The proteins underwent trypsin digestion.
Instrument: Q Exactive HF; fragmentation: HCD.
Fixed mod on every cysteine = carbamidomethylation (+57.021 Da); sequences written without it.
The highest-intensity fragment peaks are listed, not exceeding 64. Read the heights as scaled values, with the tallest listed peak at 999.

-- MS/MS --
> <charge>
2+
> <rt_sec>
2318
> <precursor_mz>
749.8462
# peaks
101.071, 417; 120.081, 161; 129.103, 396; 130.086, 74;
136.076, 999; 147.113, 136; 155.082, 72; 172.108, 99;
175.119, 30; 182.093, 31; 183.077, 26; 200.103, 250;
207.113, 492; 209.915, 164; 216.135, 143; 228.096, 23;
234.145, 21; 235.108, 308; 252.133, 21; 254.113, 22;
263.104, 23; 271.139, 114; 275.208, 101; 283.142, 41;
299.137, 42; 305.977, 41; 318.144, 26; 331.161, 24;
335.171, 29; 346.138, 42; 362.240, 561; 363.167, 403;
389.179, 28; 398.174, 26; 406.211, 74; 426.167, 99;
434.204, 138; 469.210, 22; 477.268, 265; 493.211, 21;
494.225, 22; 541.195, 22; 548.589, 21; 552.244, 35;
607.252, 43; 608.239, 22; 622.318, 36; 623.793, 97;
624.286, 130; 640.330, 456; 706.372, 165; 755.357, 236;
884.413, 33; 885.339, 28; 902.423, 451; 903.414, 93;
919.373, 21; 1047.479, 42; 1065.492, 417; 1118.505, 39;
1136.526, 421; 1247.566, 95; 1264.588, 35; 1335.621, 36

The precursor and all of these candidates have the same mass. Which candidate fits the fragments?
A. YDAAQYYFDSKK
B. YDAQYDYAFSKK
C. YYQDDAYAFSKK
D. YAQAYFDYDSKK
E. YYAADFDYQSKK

Which one? D, YAQAYFDYDSKK.

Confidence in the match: 99%
Peak annotations: Q immonium (101.071), F immonium (120.081), y1-18 (129.103), y1-17 (130.086), Y immonium (136.076), y1 (147.113), int. AQ-28 (172.108), int. AQ (200.103), a2 (207.113), int. SK (216.135), b2 (235.108), int. FD (263.104), int. AQA (271.139), y2 (275.208), int. DSK (331.161), a3 (335.171), b3-17 (346.138), y3 (362.240), b3 (363.167), a4 (406.211), int. YFD (426.167), b4 (434.204), y4 (477.268), int. YDSK (494.225), int. FDYD (541.195), y5-18 (622.318), y10-18^2+ (623.793), y10-17^2+ (624.286), y5 (640.330), y6 (755.357), y7-18 (884.413), y7 (902.423), y8-18 (1047.479), y8 (1065.492), y9 (1136.526), y10-17 (1247.566), y10 (1264.588), y11 (1335.621)